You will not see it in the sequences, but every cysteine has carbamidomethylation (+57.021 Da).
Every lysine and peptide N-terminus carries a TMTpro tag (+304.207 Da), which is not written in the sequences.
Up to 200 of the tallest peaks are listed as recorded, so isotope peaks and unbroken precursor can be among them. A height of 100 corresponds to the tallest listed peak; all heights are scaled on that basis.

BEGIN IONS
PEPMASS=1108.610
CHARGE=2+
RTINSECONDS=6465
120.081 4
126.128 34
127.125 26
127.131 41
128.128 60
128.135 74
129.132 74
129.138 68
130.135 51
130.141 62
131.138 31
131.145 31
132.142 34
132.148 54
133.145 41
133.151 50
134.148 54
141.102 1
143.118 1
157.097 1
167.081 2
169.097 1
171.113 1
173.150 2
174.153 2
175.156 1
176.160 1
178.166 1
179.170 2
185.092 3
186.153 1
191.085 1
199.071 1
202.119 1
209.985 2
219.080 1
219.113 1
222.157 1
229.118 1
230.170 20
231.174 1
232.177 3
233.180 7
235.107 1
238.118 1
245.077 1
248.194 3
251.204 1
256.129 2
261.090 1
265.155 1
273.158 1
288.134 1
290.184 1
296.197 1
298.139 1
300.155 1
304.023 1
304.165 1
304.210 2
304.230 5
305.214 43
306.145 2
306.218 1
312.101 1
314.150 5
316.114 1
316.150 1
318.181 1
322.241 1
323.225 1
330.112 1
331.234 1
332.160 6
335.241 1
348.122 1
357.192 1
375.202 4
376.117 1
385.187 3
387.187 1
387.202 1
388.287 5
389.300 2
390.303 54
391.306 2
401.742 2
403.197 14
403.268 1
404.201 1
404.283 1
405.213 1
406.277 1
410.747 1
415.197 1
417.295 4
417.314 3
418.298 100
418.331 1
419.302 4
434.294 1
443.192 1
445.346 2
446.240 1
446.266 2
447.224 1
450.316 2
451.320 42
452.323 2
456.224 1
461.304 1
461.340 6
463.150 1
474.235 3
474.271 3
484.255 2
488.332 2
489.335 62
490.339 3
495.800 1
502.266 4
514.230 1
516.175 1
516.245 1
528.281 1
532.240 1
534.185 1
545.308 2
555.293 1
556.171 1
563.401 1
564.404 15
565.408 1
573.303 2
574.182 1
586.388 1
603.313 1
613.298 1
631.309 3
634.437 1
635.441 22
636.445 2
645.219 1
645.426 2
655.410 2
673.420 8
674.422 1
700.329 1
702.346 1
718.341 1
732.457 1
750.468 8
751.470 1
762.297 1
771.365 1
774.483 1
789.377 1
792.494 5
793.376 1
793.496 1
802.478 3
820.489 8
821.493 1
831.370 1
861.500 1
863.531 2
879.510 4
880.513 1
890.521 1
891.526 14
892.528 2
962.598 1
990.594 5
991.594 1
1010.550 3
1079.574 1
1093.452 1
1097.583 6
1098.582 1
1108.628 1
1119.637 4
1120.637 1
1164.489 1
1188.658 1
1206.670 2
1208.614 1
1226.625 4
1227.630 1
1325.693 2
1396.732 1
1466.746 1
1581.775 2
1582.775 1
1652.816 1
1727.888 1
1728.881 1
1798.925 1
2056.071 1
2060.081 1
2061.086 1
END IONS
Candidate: IAPSFAVESMEDALK
Match confidence: 99%
PTMs: only the fixed ones | Chemical formula: C87[13C]14H164N18[15N]4O30S | Calculated monoisotopic mass: 2215.2056 Da | Precursor neutral mass: 2215.205 Da
Ion assignments: 418.298 [b1]; 128.135 [reporter ion]; 129.132 [reporter ion]; 129.138 [reporter ion]; 130.141 [reporter ion]; 489.335 [b2]; 128.128 [reporter ion]; 134.148 [reporter ion]; 390.303 [a1]; 132.148 [reporter ion]; 130.135 [reporter ion]; 133.151 [reporter ion]; 305.214 [intact tag]; 451.320 [y1]; 127.131 [reporter ion]; 133.145 [reporter ion]; 126.128 [reporter ion]; 132.142 [reporter ion]; 131.138 [reporter ion]; 131.145 [reporter ion]; 127.125 [reporter ion]; 635.441 [y3]; 564.404 [y2]; 403.197 [internal APSF]; 891.526 [b6]; 820.489 [b5]; 673.420 [b4]; 750.468 [y4]; 332.160 [internal PSF]; 461.340 [a2]; 1097.583 [y7]; 792.494 [a5]; 314.150 [internal PSF-H2O]; 990.594 [b7]; 502.266 [internal PSFAV]; 879.510 [y5]; 120.081 [Imm-F]; 419.302 [b1 M+1]; 1119.637 [b8]; 1226.625 [y8]; 631.309 [internal PSFAVE]; 490.339 [b2 M+1]; 1010.550 [y6]; 185.092 [internal PS]; 802.478 [b5-H2O]; 452.323 [y1 M+1]; 645.426 [a4]; 655.410 [b4-H2O]; 167.081 [internal PS-H2O]; 1325.693 [y9]; 863.531 [a6]; 1206.670 [b9]; 636.445 [y3 M+1]; 1581.775 [b12]; 391.306 [a1 M+1]; 256.129 [internal APS]; 306.145 [internal SFA]; 892.528 [b6 M+1]; 171.113 [internal AV]; 586.388 [b3]; 1727.888 [y13]; 330.112 [internal ESM-H2O]; 141.102 [internal AP-CO]; 169.097 [internal AP]; 238.118 [internal APS-H2O]; 229.118 [internal VE]; 861.500 [y5-H2O]; 219.113 [internal FA]; 157.097 [internal PS-CO]; 404.201 [internal APSF M+1]; 1208.614 [y8-H2O]; 1396.732 [y10]; 962.598 [a7]; 376.117 [internal MED]; 300.155 [internal AVE]; 261.090 [internal ME]; 306.218 [intact tag M+1]; 1188.658 [b9-H2O]; 316.150 [internal VES]; 348.122 [internal ESM]; 463.150 [internal SMED]; 1798.925 [y14]; 821.493 [b5 M+1]; 318.181 [internal FAV]; 219.080 [internal SM]; 235.107 [internal SF]; 316.114 [internal EDA]; 1227.630 [y8 M+1]; 1079.574 [y7-H2O]; 793.496 [a5 M+1]; 288.134 [internal SFA-H2O]; 191.085 [internal SM-CO]; 298.139 [internal VES-H2O]; 751.470 [y4 M+1]; 1652.816 [b13]; 1098.582 [y7 M+1]; 565.408 [y2 M+1]; 1728.881 [y13 M+1]; 447.224 [internal FAVE]; 880.513 [y5 M+1]; 991.594 [b7 M+1]; 1466.746 [b11]; 387.187 [internal AVES]; 674.422 [b4 M+1]; 143.118 [internal AV-CO]; 732.457 [y4-H2O]; 245.077 [internal ED]; 434.294 [y1-NH3]; 1582.775 [b12 M+1]; 405.213 [internal SFAV]; 1120.637 [b8 M+1]

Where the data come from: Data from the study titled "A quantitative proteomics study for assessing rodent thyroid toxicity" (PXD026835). Sample species: Rattus norvegicus. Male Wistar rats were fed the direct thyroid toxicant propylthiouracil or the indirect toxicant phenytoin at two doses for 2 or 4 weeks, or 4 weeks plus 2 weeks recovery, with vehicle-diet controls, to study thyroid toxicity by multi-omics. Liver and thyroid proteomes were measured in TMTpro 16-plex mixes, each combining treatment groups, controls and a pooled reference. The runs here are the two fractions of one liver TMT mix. Experimental condition: strain: Wistar (RjHan:WI), male; material: liver; fraction: 1. Protein digestion was performed with trypsin. Acquisition details: instrument Q Exactive HF, fragmentation HCD.